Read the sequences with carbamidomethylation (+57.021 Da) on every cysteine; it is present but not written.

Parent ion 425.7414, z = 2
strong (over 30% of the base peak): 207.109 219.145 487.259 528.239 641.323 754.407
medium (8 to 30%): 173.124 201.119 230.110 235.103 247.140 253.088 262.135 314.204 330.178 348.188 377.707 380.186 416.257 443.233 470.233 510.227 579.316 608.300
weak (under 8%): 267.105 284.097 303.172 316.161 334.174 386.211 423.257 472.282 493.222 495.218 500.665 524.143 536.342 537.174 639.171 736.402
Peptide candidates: {"AGWLYIK": "possible"}
Neutral mass: 849.468 Da
Fragment matches: 423.257 = y_3; 536.342 = y_4

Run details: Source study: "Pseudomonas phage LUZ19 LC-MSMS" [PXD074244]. Source organism: Pseudomonas phage LUZ19. Proteomic characterisation of purified virions of the lytic Pseudomonas aeruginosa phage LUZ19, done alongside cryo-electron microscopy of the virion structure and cryo-electron tomography of its attachment to host cells. A single sample was analysed to identify the virion proteins. Protein digestion was performed with trypsin. Instrument = impact II.